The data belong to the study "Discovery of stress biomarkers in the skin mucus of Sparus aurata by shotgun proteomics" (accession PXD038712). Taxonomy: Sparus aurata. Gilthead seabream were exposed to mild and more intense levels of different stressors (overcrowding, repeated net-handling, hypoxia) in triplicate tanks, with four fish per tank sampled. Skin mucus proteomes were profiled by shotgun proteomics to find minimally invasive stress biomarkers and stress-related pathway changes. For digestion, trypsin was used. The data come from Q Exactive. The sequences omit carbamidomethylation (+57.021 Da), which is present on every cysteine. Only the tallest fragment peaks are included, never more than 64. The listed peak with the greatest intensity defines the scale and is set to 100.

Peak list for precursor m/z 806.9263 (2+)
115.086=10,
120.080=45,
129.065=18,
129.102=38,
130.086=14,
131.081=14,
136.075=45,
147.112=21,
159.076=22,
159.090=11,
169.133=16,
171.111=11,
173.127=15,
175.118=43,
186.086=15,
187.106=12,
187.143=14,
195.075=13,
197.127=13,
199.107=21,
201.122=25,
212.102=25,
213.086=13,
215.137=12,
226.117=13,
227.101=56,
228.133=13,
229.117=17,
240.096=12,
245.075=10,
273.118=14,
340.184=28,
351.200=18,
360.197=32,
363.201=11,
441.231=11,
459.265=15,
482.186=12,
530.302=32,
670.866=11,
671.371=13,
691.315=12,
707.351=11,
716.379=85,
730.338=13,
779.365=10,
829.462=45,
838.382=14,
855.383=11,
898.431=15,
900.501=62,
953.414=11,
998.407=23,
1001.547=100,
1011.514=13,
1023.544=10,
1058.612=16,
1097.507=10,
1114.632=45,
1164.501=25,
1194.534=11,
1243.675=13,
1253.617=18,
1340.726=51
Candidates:
1. SANPELTAIWAVGQR (prob. 0.99)
PTMs: none; Elemental formula: C71H113N21O22; Theoretical neutral mass: 1611.8369 Da; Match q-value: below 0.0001; Protein match: COP9 signalosome complex subunit 8 (cops8, A0A671VEK4); Species: Sparus aurata
Assignments: [(1001.547, "y9+"), (716.379, "y6+"), (900.501, "y8+"), (227.101, "internal PE"), (1340.726, "y12+"), (1114.632, "y10+"), (829.462, "y7+"), (175.118, "y1+"), (530.302, "y5+"), (360.197, "y3+"), (340.184, "internal PEL"), (212.102, "internal NP"), (159.076, "b2+"), (199.107, "internal PE-CO"), (186.086, "internal AN"), (459.265, "y4+"), (187.143, "internal LT-CO"), (131.081, "a2+"), (273.118, "b3+"), (197.127, "internal LT-H2O"), (671.371, "y12++ 13C"), (228.133, "internal AVG"), (1243.675, "y11+"), (215.137, "internal LT"), (482.186, "b5-NH3+"), (159.090, "imm. W"), (670.866, "y12++"), (441.231, "internal PELT"), (171.111, "internal AV")]